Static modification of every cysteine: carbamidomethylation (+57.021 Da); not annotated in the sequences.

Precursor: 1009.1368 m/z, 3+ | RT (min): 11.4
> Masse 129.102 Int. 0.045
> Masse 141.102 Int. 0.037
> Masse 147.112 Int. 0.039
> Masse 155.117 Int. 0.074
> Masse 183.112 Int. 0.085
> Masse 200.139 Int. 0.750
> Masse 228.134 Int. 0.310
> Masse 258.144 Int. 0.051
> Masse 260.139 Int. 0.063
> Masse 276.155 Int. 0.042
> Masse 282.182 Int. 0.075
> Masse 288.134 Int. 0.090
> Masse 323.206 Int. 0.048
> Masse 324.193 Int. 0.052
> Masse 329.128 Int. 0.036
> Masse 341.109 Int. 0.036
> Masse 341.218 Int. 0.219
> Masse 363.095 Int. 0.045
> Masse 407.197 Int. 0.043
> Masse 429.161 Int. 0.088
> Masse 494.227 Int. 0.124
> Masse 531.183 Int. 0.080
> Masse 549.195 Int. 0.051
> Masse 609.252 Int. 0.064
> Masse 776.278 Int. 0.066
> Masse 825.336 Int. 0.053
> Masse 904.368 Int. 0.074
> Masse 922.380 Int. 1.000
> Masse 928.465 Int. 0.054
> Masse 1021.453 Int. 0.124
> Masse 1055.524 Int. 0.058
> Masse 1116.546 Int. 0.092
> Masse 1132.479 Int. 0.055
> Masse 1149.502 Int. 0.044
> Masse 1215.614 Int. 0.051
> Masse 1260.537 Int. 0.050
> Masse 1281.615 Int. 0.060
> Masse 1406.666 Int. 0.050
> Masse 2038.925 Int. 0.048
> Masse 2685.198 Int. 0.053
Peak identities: 129.10: y1-H2O, 147.11: y1, 200.14: a2, 228.13: b2, 258.14: y2-H2O, 276.16: y2, 323.21: b3-H2O, 324.19: b3-NH3, 341.22: b3, 363.10: internal-SDC, 407.20: y3, 429.16: internal-PSED, 494.23: y4, 609.25: y5, 825.34: y7, 904.37: y8-H2O, 922.38: y8, 1021.45: y9, 1132.48: y10-NH3, 1149.50: y10, 1260.54: y11-NH3, 2685.20: y24
Putative IDs:
1) NLLSDCSVVSTSLEDKQQVPSEDSMEK, highly likely, 90%
Modifications: only the fixed ones
Share of listed intensity explained: 75%
Order taken from the database: N1-L2, S4-Q17, S21-E22

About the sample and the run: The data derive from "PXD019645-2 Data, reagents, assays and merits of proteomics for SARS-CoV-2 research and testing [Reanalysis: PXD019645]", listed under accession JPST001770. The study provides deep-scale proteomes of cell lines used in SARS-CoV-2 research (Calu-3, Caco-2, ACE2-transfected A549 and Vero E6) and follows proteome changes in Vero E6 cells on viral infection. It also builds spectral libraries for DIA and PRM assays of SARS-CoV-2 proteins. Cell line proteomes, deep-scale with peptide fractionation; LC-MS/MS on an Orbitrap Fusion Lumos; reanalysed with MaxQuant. Enzyme: trypsin. Analysis was carried out on Orbitrap Fusion Lumos.